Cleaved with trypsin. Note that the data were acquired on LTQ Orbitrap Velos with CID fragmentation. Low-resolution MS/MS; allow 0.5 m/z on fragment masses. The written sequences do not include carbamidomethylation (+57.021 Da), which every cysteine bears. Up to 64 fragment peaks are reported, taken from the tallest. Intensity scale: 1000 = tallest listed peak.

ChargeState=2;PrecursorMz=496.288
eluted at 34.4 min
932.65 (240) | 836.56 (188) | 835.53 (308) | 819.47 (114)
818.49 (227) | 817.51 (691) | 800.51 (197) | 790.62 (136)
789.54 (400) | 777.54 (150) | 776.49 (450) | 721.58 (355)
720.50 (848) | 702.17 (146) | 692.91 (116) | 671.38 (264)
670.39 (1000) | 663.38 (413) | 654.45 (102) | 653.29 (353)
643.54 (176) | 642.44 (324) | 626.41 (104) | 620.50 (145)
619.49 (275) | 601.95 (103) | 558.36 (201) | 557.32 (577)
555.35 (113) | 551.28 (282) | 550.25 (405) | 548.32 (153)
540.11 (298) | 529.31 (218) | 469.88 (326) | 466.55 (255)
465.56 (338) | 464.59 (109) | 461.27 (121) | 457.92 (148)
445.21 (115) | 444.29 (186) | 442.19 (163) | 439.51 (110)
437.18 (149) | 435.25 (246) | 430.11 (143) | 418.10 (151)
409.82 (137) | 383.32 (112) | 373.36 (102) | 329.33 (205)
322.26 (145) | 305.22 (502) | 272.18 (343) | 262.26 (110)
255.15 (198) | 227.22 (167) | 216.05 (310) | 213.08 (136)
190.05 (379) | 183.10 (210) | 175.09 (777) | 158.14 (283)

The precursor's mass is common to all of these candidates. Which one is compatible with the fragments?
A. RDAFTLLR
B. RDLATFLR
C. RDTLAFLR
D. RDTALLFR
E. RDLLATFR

Answer D: RDTALLFR. Matches among the b and y ions: 6 for A, 8 for B, 10 for C, 14 for D and 8 for E.

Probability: 0.99
Peaks accounted for:
y1: 175.09
y2: 322.26
y3: 435.25
y4: 548.32
y5: 619.49
y6: 720.50
y7: 835.53
b2: 272.18
b3: 373.36
b4: 444.29
b5: 557.32
b6: 670.39
b7: 817.51
y1-NH3: 158.14
b2-NH3: 255.15
b7-NH3: 800.51
a5: 529.31
b5 13C: 558.36
y5 13C: 620.50
b6 13C: 671.38
y6 13C: 721.58
y7 13C: 836.56